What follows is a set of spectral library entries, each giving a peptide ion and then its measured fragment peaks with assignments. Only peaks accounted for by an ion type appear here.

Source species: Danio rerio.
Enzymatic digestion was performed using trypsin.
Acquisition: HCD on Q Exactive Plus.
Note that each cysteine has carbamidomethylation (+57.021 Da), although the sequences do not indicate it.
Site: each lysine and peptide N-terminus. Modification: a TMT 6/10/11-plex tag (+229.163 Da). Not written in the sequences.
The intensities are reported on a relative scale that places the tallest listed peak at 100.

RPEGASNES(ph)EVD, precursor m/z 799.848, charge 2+
[102.055,2] imm E; [112.087,4] imm R-NH3; [230.169,8] cleaved tag; [233.112,3] y2; [386.270,7] b1; [431.175,1] y4-H3PO4; [471.251,2] b7++; [535.773,9] b8++;
[570.283,16] b9-H3PO4++; [612.362,3] b3; [634.804,38] b10-H3PO4++; [684.338,16] b11-H3PO4++; [740.420,1] b5; [750.856,100] precursor-H3PO4++; [790.838,1] precursor-H2O++; [810.427,2] b6-NH3;
[941.497,3] b7; [1070.535,2] b8; [1139.561,2] b9-H3PO4; [1268.603,4] b10-H3PO4
How sure: 0.99

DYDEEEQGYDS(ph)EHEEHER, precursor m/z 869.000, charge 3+
[101.071,8] imm Q; [102.055,20] imm E; [110.071,14] imm H; [136.075,25] imm Y; [175.118,20] y1; [186.086,3] QG internal; [230.169,5] cleaved tag; [240.097,4] EQ-H2O internal;
[241.081,4] EE-H2O internal; [249.097,2] EH-H2O internal; [258.107,3] EQ internal; [259.091,4] EE internal; [267.108,3] EH internal; [304.160,10] y2; [345.196,7] b1; [418.684,19] y6++;
[441.217,16] y3; [474.200,4] y7-H2O++; [483.205,3] y7++; [508.257,5] b2; [517.715,19] y8-H3PO4++; [552.249,3] y4-H2O; [566.709,3] y8++; [570.260,17] y4;
[575.228,17] y9-H3PO4++; [623.284,26] b3; [656.760,7] y10-H3PO4++; [685.270,17] y11-H3PO4++; [699.303,18] y5; [752.326,26] b4; [836.336,100] precursor-H3PO4+++; [853.375,6] a5;
[863.317,5] precursor-NH3+++; [881.368,33] b5; [904.852,4] b13-H3PO4++; [965.401,3] y7; [969.373,6] b14-H3PO4++; [982.416,8] a6; [992.398,2] b6-H2O; [1010.410,32] b6;
[1033.893,4] b15-H3PO4++; [1034.417,10] y8-H3PO4; [1102.424,3] b16-H3PO4++; [1110.469,2] a7; [1138.470,13] b7; [1149.449,20] y9-H3PO4; [1166.944,3] b17-H3PO4++; [1195.492,16] b8;
[1312.511,8] y10-H3PO4; [1358.556,4] b9; [1369.535,16] y11-H3PO4; [1473.579,5] b10; [1497.586,2] y12-H3PO4; [1671.639,4] b12-H3PO4
How sure: 0.99